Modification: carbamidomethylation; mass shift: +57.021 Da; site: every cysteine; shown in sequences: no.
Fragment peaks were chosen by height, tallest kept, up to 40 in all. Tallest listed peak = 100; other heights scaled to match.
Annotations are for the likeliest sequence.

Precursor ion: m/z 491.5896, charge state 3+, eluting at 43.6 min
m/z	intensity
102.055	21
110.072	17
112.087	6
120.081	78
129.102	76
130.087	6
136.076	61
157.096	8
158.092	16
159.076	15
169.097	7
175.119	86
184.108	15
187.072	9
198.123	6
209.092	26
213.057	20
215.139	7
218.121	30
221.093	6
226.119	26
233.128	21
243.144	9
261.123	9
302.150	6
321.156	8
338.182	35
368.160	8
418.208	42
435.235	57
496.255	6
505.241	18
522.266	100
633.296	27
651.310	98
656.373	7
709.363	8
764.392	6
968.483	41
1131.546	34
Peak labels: [(175.119, "y1"), (338.182, "y2"), (435.235, "y3"), (218.121, "y3²⁺"), (522.266, "y4"), (651.310, "y5"), (764.392, "y6"), (968.483, "y8"), (1131.546, "y9"), (709.363, "b6"), (158.092, "y1-NH3"), (321.156, "y2-NH3"), (418.208, "y3-NH3"), (505.241, "y4-NH3"), (633.296, "y5-H2O"), (221.093, "int. YG"), (233.128, "int. PY-CO"), (243.144, "int. NK"), (261.123, "int. PY"), (368.160, "int. YGF"), (496.255, "int. KYGF"), (102.055, "imm. E"), (112.087, "imm. R-NH3"), (120.081, "imm. F"), (136.076, "imm. Y")]
Proposed sequence: VNKYGFIESPYR
Confidence: 99%
Formula: C69H101N17O19
Monoisotopic mass: 1471.7460 Da
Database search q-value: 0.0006
Order not shown by the fragments: V1-K3, G5-F6

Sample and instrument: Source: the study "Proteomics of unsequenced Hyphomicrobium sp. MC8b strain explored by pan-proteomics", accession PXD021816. Organism of origin: Hyphomicrobium sp. MC8b. Sample details: strain: MC8b; material: cells; medium: mineral minimal medium; time: exponential phase; genome: PRJEB40967. The digestion used trypsin. The peptides were measured on Q Exactive HF.